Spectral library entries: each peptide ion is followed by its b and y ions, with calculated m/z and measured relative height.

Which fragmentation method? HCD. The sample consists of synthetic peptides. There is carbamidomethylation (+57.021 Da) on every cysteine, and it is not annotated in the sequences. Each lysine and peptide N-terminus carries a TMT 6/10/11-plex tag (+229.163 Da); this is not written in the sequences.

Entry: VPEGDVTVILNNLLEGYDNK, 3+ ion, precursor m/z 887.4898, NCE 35
329.239	39 "b1"
376.276	34 "y1"
490.319	62 "y2"
534.282	2 "y7 2+"
555.334	8 "b3"
605.346	38 "y3"
612.355	4 "b4"
727.382	45 "b5"
768.409	23 "y4"
825.430	100 "y5"
826.451	60 "b6"
927.498	53 "b7"
954.473	65 "y6"
1026.567	91 "b8"
1067.557	57 "y7"
1139.651	55 "b9"
1180.641	14 "y8"
1252.735	22 "b10"
1294.684	8 "y9"
1366.778	6 "b11"
1408.727	12 "y10"
1480.821	4 "b12"
1521.811	4 "y11"

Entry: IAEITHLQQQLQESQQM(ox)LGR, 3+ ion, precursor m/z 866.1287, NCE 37
175.119	9 "y1"
232.140	10 "y2"
343.254	12 "b1"
345.224	8 "y3"
414.291	8 "b2"
447.766	75 "b6 2+"
492.260	3 "y4"
504.308	30 "b7 2+"
543.334	40 "b3"
568.337	42 "b8 2+"
603.301	1 "y10 2+"
620.318	3 "y5"
632.367	31 "b9 2+"
656.418	37 "b4"
696.396	26 "b10 2+"
748.377	3 "y6"
752.938	9 "b11 2+"
757.466	100 "b5"
816.967	5 "b12 2+"
835.409	9 "y7"
881.488	3 "b13 2+"
894.525	26 "b6"
925.004	1 "b14 2+"
964.452	7 "y8"
989.034	1 "b15 2+"
1007.609	11 "b7"
1053.063	1 "b16 2+"
1092.510	10 "y9"
1135.667	4 "b8"
1205.594	8 "y10"
1263.726	2 "b9"
1333.653	4 "y11"
1461.711	3 "y12"
1589.770	2 "y13"

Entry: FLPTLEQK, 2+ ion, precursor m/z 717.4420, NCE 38
376.276	19 "y1"
377.239	100 "b1"
472.784	4 "y6 2+"
490.323	66 "b2"
504.334	26 "y2"
529.326	2 "y7 2+"
587.375	1 "b3"
633.377	18 "y3"
688.423	8 "b4"
746.461	11 "y4"
801.507	6 "b5"
847.509	9 "y5"
930.550	8 "b6"
944.561	66 "y6"
1057.646	13 "y7"
1058.608	4 "b7"